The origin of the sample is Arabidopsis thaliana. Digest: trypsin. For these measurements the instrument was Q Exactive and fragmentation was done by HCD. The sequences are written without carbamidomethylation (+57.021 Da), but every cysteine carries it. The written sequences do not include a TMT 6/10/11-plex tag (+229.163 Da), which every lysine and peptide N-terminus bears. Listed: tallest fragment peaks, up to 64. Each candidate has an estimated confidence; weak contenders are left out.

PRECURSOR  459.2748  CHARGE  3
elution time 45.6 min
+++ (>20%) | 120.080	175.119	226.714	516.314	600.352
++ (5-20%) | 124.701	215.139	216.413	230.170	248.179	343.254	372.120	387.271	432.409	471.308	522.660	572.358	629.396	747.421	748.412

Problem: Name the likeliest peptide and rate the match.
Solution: LQEFIELVR
Match probability: 99%
Not ruled out: none in contention

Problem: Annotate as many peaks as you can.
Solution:
F immonium: 120.080
y1: 175.119
whole tag: 230.170
b1: 343.254
y3: 387.271
b2: 471.308
y4: 516.314
a3: 572.358
b3: 600.352
y5: 629.396
b4: 747.421
b4+i: 748.412

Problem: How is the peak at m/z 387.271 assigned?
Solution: m/z 387.271 is identified as y3, representing the last 3 residues (LVR), charge 1+.

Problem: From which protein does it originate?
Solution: Protein MAEA homolog (MAEA, Q9M2V9), residues 222 to 230 (shared; other genes: 3).

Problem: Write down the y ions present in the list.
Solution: y1, y3, y4 and y5.

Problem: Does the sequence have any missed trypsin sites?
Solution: It has none.